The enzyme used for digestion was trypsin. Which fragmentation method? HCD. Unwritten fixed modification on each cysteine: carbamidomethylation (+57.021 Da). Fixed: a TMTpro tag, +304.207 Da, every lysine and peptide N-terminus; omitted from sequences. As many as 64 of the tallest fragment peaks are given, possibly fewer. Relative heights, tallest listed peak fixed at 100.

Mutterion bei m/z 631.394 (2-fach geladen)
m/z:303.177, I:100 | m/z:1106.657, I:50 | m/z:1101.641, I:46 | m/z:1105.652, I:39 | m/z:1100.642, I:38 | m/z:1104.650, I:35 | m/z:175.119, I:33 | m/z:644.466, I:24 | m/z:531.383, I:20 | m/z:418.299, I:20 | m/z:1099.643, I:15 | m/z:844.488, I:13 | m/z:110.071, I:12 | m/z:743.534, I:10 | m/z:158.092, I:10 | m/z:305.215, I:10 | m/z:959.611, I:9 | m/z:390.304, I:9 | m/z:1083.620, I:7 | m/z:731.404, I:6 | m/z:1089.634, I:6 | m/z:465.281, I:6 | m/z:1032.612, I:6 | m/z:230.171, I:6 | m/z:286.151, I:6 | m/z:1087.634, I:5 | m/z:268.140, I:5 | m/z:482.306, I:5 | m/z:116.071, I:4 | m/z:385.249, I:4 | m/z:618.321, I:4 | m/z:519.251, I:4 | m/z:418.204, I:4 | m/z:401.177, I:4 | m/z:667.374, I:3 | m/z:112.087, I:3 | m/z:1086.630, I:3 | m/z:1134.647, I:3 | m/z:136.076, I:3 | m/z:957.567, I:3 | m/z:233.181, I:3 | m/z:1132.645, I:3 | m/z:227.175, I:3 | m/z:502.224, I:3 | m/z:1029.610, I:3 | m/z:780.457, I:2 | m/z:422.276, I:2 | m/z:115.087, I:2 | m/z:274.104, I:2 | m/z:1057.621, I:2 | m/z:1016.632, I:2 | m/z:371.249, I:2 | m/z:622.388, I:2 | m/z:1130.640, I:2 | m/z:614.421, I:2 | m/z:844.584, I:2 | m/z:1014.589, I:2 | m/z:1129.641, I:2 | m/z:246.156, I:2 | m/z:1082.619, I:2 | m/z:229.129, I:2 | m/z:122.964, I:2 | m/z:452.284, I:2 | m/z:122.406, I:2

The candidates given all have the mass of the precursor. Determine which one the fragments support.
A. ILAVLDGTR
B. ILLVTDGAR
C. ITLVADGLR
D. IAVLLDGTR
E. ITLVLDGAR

Option B: ILLVTDGAR. Count of matched b and y ions: 5 for A, 15 for B, 3 for C, 3 for D and 9 for E.

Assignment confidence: 0.99
Peak assignments:
  112.087 imm(R-17)
  158.092 y1-17
  175.119 y1
  227.175 internal LL
  229.129 y2-17
  246.156 y2
  274.104 internal TDG
  286.151 y3-17
  303.177 y3
  305.215 intact tag
  390.304 a1
  401.177 y4-17
  418.204 y4
  418.299 b1
  502.224 y5-17
  519.251 y5
  531.383 b2
  618.321 y6
  622.388 p-18^2+
  644.466 b3
  731.404 y7
  743.534 b4
  844.488 y8
  844.584 b5
  959.611 b6
  1016.632 b7